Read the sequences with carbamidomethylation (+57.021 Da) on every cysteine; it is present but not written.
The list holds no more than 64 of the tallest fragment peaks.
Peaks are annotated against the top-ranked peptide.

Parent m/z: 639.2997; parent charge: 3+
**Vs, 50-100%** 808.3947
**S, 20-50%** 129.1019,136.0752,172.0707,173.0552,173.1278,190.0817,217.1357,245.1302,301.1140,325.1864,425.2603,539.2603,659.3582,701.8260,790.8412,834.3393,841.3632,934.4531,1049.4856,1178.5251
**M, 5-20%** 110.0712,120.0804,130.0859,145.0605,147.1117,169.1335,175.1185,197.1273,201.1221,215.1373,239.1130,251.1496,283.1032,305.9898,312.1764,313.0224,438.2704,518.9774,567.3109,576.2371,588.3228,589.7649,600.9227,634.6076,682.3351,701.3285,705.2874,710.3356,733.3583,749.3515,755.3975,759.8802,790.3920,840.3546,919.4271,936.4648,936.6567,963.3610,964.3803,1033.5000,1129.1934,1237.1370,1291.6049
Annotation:
* 175.12 = y1 +R
* 312.18 = y2 +H
* 425.26 = y3 +I
* 588.32 = y4 +Y
* 659.36 = y5 +A
* 934.45 = y8 +GSM
* 1049.49 = y9 +D
* 1178.53 = y10 +E
* 589.76 = y10++
* 1291.60 = y11 +L
* 710.34 = y12++ +Q
* 808.39 = y14++ +PV
* 173.06 = b2 +DG
* 301.11 = b3 +Q
* 701.33 = y12-H2O++
* 701.83 = y12-NH3++
* 283.10 = b3-H2O
* 145.06 = a2
* 169.13 = PV-CO internal
* 197.13 = PV internal
* 251.15 = IH internal
* 325.19 = QPV internal
* 438.27 = PVQL internal
* 567.31 = PVQLE internal
* 682.34 = PVQLED internal
* 110.07 = imm H
* 136.08 = imm Y
Candidates:
1. DGQPVQLEDGSMAYIHR (prob. 0.99)
PTMs: none
Molecular formula: C81H126N24O28S
Monoisotopic mass: 1914.8894 Da
Error: -6.3 ppm
Cleavages seen: 12 of 16
Protein: Zinc finger protein 76 (ZNF76, P36508)
Neutral mass: 1914.877 Da

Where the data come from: Derived from Homo sapiens. Fragmented by HCD.